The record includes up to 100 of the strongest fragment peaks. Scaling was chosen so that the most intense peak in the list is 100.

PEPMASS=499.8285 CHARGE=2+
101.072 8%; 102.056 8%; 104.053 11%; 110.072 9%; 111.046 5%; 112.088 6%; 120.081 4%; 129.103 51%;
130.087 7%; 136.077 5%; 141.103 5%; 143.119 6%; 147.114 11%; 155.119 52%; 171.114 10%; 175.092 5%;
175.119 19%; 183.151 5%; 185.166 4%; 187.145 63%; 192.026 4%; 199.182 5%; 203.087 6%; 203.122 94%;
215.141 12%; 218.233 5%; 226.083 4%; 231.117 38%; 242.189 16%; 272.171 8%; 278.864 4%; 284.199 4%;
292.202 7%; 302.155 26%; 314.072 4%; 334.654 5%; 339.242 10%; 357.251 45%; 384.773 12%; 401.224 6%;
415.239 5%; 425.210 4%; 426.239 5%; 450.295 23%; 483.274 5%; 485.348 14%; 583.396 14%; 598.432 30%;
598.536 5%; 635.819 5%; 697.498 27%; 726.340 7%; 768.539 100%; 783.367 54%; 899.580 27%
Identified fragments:
y1 +K 147.114
y3 +PL 357.251
y4 +K 485.348
y5 +L 598.432
y6 +V 697.498
y7 +A 768.539
y7^2 384.773
y8 +M 899.580
y8^2 450.295
b2 +VM 231.117
b3 +A 302.155
b4 +V 401.224
y1-H2O 129.103
y1-NH3 130.087
y2-H2O 242.189
y3-H2O 339.242
a2 203.122
internal AV-CO 143.119
internal AV 171.114
internal MA-CO 175.092
internal MA 203.087
internal AVL 284.199
internal MAVL 415.239
immonium M 104.053
Match: VMAVLKPLK
Match probability: 0.99
Alternatives: none found
PTMs: none
Calculated mass: 997.6358 Da
Precursor error: +6.6 ppm
Explained intensity: 62%
Cleavages seen: 7 of 8
Protein: Glutamine--tRNA ligase (glnS, A0A8S0VX68)
Protein positions: 352-360
Organism: Acididesulfobacillus acetoxydans

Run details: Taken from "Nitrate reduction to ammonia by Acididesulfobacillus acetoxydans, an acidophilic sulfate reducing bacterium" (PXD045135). Source organism: Acididesulfobacillus acetoxydans. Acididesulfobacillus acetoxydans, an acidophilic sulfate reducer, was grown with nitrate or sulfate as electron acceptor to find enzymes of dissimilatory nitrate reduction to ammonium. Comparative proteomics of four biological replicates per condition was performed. Sample conditions: strain: DSM 29876; material: cells; medium: anoxic basal medium with glycerol and yeast extract; time: mid-exponential phase; treatment: sulfate as electron acceptor (20 mM sulfate). Enzyme: trypsin. Instrument used: Orbitrap Exploris 480. Fragmentation used: HCD.